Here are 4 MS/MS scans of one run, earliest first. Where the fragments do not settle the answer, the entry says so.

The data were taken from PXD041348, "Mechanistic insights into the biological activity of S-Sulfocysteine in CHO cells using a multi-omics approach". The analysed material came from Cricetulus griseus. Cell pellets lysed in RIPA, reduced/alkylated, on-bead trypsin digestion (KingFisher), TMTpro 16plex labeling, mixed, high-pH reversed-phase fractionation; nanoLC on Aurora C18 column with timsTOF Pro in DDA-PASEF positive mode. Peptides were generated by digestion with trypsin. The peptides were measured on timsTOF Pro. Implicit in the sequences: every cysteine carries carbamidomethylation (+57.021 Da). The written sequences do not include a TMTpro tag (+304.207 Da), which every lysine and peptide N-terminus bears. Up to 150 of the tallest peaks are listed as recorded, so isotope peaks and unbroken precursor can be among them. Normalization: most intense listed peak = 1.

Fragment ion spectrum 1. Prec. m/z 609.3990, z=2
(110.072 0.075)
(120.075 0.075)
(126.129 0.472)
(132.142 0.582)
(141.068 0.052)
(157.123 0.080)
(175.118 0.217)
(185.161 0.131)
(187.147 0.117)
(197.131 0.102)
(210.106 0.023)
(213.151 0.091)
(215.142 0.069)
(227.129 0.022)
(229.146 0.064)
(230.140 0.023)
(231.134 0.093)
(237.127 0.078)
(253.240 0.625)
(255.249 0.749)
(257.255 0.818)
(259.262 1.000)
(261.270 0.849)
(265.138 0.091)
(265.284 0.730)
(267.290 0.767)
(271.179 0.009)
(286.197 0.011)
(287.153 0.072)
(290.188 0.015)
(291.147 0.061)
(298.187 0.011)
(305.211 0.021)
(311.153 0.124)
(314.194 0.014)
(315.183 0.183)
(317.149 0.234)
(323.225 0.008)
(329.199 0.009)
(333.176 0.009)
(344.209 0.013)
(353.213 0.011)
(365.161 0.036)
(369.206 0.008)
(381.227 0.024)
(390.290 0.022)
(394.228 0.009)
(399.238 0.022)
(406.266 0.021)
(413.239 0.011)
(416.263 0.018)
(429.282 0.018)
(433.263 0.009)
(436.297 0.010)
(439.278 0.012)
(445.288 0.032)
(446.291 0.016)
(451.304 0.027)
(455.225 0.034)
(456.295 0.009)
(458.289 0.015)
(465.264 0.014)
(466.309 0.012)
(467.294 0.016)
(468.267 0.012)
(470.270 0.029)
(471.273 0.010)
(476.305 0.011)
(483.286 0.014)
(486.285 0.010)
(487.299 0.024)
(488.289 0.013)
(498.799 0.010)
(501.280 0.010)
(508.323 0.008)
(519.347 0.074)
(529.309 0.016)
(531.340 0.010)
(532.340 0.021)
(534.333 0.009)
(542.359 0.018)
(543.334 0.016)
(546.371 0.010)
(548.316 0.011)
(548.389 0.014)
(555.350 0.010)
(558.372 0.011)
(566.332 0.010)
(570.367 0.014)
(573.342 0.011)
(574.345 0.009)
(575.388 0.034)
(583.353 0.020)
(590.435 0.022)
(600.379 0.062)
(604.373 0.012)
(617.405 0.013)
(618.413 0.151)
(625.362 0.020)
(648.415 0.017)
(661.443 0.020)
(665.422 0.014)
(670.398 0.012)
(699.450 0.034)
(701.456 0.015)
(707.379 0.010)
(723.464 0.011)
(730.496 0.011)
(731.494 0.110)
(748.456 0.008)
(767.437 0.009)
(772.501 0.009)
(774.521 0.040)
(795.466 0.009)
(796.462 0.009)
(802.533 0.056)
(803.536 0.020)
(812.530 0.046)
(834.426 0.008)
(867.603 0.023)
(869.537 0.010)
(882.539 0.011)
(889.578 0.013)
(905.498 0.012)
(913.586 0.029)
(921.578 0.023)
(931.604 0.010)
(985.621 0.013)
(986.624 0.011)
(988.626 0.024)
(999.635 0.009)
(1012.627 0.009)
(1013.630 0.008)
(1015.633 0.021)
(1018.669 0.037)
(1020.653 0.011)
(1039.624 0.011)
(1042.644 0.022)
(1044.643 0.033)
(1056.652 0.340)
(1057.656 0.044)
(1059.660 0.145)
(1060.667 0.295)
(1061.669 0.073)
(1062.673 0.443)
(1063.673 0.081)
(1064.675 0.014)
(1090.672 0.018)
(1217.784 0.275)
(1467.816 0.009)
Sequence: TLVLAQIR
Chance of being right: 0.90
From protein: Elongator complex protein 1 (Elp1, G3H9F5) | Taxon: Cricetulus griseus
Peak annotations: tag reporter at 126.129, tag reporter at 132.142, y1 at 175.118, y2-17 at 271.179, cleaved tag at 305.211, y3-17 at 399.238, b1 at 406.266, y3 at 416.263, y4-17 at 470.270, y4-17+i at 471.273, y4 at 487.299, b2 at 519.347, y5-17 at 583.353, y5 at 600.379, b3 at 618.413, y6 at 699.450, b4 at 731.494, b5 at 802.533, b5+i at 803.536, y7 at 812.530, b6-17 at 913.586, p at 1217.784

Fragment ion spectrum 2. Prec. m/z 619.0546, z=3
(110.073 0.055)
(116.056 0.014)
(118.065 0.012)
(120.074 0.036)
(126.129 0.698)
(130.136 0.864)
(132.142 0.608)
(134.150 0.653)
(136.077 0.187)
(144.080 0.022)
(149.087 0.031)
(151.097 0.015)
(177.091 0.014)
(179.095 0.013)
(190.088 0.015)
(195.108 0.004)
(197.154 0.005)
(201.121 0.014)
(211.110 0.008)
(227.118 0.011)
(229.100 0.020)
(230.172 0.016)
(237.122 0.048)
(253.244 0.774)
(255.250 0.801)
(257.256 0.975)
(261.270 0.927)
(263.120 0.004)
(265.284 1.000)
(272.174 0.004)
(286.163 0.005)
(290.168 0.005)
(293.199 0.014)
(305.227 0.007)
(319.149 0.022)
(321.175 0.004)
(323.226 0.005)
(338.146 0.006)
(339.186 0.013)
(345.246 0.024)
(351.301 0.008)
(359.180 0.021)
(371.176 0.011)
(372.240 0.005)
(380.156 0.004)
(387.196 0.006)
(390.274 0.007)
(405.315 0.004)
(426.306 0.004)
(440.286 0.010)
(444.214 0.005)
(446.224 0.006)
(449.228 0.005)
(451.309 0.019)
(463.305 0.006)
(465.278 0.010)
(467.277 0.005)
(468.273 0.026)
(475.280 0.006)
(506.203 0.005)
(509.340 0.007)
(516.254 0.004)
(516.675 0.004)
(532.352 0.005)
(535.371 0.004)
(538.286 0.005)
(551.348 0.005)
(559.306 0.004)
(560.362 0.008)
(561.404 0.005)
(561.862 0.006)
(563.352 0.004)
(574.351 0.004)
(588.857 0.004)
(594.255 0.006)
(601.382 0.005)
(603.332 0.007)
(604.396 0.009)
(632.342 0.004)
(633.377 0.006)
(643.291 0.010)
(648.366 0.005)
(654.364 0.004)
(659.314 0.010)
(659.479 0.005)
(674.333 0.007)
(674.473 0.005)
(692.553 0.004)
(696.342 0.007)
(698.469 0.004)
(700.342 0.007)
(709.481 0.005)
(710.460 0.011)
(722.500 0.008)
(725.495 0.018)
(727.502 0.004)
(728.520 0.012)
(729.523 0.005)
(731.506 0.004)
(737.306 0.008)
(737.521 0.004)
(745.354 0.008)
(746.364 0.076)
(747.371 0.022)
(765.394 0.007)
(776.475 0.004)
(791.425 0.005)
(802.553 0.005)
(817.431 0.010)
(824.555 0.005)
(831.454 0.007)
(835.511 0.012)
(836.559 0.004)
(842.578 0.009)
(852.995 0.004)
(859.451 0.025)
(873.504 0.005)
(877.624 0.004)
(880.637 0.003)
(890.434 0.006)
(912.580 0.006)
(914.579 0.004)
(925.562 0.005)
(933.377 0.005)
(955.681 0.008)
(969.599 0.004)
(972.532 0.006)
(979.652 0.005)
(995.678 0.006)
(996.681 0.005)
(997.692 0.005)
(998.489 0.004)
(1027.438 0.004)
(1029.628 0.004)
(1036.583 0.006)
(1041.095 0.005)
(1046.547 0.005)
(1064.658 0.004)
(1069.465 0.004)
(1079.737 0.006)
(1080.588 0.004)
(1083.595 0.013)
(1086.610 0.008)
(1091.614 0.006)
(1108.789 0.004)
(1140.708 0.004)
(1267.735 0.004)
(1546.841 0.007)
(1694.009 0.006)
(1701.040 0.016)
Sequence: YYDILKK
Chance of being right: 0.40
Alternative assignments: YYDIIKK, probability 0.40
Peak annotations (top candidate): tag reporter at 126.129, tag reporter at 130.136, tag reporter at 132.142, tag reporter at 134.150, Imm-Y at 136.077, a1 at 440.286, b1 at 468.273, y5-17(2+) at 604.396, b3 at 746.364, b3+i at 747.371, a4 at 831.454, b4 at 859.451, b5 at 972.532

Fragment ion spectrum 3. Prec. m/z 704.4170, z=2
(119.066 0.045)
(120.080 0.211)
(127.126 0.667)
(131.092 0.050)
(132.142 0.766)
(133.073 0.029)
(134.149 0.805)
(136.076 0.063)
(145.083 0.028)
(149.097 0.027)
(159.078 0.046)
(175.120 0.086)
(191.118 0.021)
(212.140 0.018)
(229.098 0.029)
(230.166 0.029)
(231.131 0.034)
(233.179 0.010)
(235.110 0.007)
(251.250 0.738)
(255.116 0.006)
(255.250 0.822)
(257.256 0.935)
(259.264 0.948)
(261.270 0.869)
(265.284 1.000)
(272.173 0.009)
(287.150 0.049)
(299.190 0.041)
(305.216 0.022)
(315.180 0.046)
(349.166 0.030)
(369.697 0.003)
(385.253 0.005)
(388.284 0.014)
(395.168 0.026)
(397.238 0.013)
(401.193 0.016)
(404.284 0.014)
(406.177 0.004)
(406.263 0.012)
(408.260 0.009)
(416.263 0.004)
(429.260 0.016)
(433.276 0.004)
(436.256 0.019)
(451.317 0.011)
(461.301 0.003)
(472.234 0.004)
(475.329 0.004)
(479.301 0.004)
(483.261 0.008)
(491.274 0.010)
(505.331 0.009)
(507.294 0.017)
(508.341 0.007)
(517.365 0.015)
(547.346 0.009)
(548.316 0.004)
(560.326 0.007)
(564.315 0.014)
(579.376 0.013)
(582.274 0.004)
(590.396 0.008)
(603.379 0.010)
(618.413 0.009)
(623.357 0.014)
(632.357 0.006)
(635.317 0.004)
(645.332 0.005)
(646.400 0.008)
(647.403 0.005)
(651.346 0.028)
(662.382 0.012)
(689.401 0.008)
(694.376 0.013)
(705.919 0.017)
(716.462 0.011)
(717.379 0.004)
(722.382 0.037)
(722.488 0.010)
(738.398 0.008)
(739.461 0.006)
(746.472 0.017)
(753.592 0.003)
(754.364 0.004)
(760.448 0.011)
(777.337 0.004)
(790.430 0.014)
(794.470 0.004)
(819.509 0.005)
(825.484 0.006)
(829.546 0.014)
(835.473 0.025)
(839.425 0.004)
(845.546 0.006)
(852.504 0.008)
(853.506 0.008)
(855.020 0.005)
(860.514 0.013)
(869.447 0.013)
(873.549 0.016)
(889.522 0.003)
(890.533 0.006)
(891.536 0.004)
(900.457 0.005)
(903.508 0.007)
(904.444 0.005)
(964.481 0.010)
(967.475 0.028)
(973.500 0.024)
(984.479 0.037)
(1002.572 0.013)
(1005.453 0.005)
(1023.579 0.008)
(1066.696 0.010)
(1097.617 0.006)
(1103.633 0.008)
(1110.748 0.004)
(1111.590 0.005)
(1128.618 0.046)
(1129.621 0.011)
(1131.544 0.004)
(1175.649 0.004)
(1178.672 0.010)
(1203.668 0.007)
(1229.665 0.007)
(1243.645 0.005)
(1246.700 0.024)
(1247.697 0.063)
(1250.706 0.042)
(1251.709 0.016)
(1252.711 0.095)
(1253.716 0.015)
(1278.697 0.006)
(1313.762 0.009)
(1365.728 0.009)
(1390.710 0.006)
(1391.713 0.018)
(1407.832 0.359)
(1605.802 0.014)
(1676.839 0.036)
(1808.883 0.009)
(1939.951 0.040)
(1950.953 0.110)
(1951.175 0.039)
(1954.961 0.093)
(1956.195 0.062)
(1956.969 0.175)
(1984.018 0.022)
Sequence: TVLQNYLPR
Chance of being right: 0.90
Peak annotations: tag reporter at 127.126, tag reporter at 132.142, tag reporter at 134.149, Imm-Y at 136.076, y1 at 175.120, y2 at 272.173, cleaved tag at 305.216, y3 at 385.253, b1 at 406.263, b2 at 505.331, y4 at 548.316, b3 at 618.413, y5-17 at 645.332, b4 at 746.472, y6 at 790.430, b5 at 860.514, y7 at 903.508, y8 at 1002.572, b6 at 1023.579, p at 1407.832

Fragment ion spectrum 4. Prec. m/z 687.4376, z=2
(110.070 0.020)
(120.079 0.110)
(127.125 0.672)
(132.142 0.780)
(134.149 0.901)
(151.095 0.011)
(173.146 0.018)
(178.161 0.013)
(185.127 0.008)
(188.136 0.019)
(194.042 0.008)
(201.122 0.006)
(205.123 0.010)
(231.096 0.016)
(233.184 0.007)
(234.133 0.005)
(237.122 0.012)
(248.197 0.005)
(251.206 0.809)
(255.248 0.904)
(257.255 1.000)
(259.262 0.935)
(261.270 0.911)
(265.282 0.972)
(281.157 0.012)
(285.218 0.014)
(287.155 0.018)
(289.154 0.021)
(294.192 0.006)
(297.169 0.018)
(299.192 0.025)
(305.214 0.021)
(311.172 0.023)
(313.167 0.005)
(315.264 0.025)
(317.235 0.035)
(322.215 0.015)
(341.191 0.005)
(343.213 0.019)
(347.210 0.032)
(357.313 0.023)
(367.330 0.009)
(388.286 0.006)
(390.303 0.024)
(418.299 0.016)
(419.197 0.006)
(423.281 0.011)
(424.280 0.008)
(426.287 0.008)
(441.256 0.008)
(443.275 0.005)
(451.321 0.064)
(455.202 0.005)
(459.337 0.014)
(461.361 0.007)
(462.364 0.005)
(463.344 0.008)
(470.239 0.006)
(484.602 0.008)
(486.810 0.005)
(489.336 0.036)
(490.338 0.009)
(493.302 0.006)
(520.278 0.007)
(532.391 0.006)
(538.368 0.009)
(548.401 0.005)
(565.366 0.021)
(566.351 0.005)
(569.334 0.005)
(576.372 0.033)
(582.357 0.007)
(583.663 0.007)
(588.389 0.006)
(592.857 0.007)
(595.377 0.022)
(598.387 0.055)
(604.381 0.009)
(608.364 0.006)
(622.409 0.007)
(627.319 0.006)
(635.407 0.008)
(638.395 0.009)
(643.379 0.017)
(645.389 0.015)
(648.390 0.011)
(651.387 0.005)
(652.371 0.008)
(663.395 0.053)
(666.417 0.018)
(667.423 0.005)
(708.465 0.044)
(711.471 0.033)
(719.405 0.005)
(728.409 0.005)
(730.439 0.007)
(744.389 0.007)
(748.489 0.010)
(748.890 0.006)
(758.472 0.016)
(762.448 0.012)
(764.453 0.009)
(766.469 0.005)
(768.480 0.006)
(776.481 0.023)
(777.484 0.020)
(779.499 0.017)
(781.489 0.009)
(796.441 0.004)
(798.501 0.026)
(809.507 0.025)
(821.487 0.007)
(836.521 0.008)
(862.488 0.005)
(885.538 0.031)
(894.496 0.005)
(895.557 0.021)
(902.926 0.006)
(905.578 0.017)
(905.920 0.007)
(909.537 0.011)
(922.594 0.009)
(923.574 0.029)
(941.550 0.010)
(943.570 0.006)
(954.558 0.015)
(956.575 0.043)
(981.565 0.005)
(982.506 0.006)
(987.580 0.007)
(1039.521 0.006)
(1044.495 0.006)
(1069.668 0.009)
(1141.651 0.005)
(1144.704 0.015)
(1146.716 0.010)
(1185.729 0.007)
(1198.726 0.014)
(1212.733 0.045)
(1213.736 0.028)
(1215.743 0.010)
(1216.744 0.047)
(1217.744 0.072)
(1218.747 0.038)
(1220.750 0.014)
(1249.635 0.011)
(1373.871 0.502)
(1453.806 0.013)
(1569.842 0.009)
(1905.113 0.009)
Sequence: IASSLFK
Chance of being right: 0.90
From protein: Bcl-2 homologous antagonist/killer (Bak1, A1E3K4) | Taxon: Cricetulus griseus
Peak annotations: Imm-F at 120.079, tag reporter at 127.125, tag reporter at 132.142, tag reporter at 134.149, cleaved tag at 305.214, a1 at 390.303, b1 at 418.299, y5(2+) at 443.275, y1 at 451.321, b2 at 489.336, b2+i at 490.338, b3 at 576.372, y2 at 598.387, a4 at 635.407, b4-18 at 645.389, b4 at 663.395, y3 at 711.471, a5 at 748.489, b5-18 at 758.472, b5 at 776.481, b5+i at 777.484, y4-17 at 781.489, y4 at 798.501, y5 at 885.538, y6 at 956.575, p at 1373.871